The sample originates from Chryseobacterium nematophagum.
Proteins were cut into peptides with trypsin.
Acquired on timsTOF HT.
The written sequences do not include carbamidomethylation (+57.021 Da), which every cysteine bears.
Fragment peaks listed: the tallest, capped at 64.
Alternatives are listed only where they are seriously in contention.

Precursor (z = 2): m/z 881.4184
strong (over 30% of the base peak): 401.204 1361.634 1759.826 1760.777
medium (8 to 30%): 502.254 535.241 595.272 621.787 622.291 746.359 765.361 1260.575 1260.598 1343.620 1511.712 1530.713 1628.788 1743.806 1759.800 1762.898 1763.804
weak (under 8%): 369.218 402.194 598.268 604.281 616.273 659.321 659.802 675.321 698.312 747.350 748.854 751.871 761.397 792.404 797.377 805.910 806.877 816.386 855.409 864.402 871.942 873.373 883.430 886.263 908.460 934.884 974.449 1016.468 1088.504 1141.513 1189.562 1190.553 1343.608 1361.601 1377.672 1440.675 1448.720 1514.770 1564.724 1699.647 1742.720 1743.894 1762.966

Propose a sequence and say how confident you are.
RGTVM(ox)NAPMNTATPAVN(deam)
Match probability: 0.99

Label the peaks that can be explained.
y4 (401.204); y5 (502.254); y10 (1016.468); b6 (675.321); b7 (746.359); b9 (974.449); b10 (1088.504); b11 (1189.562); b11(2+) (595.272); b12 (1260.575); b13 (1361.634); b15(2+) (765.361); b16 (1628.788); y15-H2O (1530.713); b12-H2O(2+) (621.787); b12-NH3(2+) (622.291); b13-H2O (1343.620); b14-H2O (1440.675); b15-H2O (1511.712); PMNTAT internal (616.273)